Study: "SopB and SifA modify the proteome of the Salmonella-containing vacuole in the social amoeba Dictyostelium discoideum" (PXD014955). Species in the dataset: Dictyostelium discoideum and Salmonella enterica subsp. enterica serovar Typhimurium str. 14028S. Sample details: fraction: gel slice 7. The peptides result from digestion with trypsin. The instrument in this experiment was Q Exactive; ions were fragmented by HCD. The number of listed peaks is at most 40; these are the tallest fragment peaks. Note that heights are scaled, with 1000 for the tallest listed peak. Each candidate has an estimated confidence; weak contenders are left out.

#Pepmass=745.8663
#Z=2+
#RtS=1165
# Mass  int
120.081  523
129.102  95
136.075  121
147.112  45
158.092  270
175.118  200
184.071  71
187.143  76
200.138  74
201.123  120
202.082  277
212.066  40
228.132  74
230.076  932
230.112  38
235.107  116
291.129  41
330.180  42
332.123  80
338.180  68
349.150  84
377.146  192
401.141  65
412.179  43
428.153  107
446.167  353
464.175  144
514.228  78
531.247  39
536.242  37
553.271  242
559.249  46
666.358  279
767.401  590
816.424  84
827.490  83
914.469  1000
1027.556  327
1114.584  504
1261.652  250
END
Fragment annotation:
ion	m/z
immonium F	120.081
immonium Y	136.075
y1-NH3	158.092
y1	175.118
int LN-CO	200.138
int SL	201.123
a2	202.082
b2-H2O	212.066
int LN	228.132
b2	230.076
int FS	235.107
y2	338.180
a3	349.150
b3	377.146
b4-H2O	446.167
b4	464.175
y4-NH3	536.242
y4	553.271
b5-H2O	559.249
y5	666.358
y6	767.401
y7	914.469
y8	1027.556
y9	1114.584
y10	1261.652
Candidates, best first:
1) [+57.0215]-GDFSLFTLNTYR [leaning, 65%]
2) GD[+57.0215]FSLFTLNTYR [doubtful, 10%]
3) none of these [doubtful, 25%]
The peaks do not settle the modification site.